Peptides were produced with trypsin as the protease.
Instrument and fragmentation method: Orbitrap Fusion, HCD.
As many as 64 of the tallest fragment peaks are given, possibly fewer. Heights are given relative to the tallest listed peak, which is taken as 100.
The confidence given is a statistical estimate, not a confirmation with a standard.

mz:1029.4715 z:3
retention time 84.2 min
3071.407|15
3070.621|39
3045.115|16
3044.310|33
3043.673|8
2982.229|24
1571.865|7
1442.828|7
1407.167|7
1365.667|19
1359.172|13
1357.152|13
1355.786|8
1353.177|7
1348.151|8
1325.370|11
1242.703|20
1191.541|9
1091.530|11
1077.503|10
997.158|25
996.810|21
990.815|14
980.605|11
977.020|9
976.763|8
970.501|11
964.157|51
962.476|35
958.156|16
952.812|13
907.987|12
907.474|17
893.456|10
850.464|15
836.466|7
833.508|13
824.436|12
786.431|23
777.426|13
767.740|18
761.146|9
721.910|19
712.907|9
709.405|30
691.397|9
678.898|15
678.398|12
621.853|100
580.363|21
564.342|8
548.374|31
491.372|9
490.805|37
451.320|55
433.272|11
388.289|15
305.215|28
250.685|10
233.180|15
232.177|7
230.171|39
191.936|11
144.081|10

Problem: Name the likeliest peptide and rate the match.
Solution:
* [TMTpro]-QK[TMTpro]DFDISEQNDS[Phospho]S[Phospho]DEEK[TMTpro]	0.99

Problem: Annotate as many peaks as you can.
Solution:
305.215,tag ion
433.272,b1
451.320,y1
490.805,b3++
564.342,b4++
580.363,y2
621.853,b5++
678.398,b6++
678.898,b6++ isotope
691.397,y3-H2O
709.405,y3
712.907,b7-H2O++
721.910,b7++
777.426,b8-H2O++
786.431,b8++
824.436,y4
850.464,b9++
893.456,y5-H3PO4
907.474,b10++
980.605,b3
996.810,parent-H3PO4+++
1242.703,b5
1355.786,b6
1442.828,b7
1571.865,b8

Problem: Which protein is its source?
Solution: DnaJ homolog subfamily C member 1 (Dnajc1, Q61712), residues 466 to 482.

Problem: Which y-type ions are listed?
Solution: y1, y2, y3 and y4.

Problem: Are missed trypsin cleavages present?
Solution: Cleavage was missed after K2, for a total of 1.

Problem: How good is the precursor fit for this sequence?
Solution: The calculated m/z is 1029.4735, so the error is -2.0 ppm.